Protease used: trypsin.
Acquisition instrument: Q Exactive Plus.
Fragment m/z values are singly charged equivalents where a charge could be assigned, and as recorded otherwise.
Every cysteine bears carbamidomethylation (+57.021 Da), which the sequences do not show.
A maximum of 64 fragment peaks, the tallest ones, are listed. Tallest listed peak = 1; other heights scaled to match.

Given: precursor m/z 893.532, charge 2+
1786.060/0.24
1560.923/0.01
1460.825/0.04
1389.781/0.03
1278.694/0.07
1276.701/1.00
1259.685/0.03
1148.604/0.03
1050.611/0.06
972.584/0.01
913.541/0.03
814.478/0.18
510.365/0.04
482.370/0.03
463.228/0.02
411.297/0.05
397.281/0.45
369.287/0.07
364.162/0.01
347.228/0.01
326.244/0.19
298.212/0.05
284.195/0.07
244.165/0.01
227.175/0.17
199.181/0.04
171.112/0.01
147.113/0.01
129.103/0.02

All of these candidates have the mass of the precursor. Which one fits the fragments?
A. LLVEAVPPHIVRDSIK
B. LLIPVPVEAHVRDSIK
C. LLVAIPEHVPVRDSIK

Choose C, LLVAIPEHVPVRDSIK.

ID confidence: 99%
Explained peaks:
  129.103 y1-H2O
  147.113 y1
  171.112 internal-VA
  199.181 a2
  227.175 b2
  284.195 internal-LVA
  326.244 b3
  347.228 y3
  364.162 internal-PEH
  369.287 a4
  397.281 b4
  463.228 internal-PEHV
  482.370 a5
  510.365 b5
  814.478 y7
  913.541 y8
  972.584 b9
  1050.611 y9
  1259.685 y11-NH3
  1276.701 y11
  1389.781 y12
  1460.825 y13
  1786.060 prec